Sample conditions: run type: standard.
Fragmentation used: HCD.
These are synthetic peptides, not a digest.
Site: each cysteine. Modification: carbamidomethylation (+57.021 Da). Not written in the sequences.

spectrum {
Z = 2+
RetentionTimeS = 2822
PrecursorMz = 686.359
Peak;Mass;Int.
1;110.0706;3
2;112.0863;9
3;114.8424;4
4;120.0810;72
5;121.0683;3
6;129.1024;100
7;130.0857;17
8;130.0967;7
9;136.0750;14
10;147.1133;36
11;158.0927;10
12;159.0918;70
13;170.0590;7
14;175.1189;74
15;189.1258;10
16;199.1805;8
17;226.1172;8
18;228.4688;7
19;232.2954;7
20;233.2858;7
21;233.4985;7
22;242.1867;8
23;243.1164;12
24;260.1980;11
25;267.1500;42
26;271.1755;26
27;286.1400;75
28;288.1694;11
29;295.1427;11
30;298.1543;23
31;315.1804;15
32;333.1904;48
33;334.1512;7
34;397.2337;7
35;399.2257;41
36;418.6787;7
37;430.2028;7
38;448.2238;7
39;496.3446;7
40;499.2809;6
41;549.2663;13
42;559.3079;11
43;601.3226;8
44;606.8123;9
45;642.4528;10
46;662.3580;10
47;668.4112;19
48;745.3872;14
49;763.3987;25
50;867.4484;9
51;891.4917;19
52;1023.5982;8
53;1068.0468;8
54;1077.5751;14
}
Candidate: FFWKTLTDWK
How sure: 99%
Modified residues: none
Chemical formula: C70H94N14O15
Calculated mass: 1370.7023 Da
Bonds covered: 8 of 9
Observed mass: 1370.703 Da
Residues whose order the peaks leave open: none
Fragment matches: y1 = 147.1133, y2 = 333.1904, y3 = 448.2238, y4 = 549.2663, y5 = 662.3580, y6 = 763.3987, y7 = 891.4917, y8 = 1077.5751, b2 = 295.1427, y1-H2O = 129.1024, y1-NH3 = 130.0857, y2-H2O = 315.1804, y3-H2O = 430.2028, y6-H2O = 745.3872, a2 = 267.1500, imm F = 120.0810, imm W = 159.0918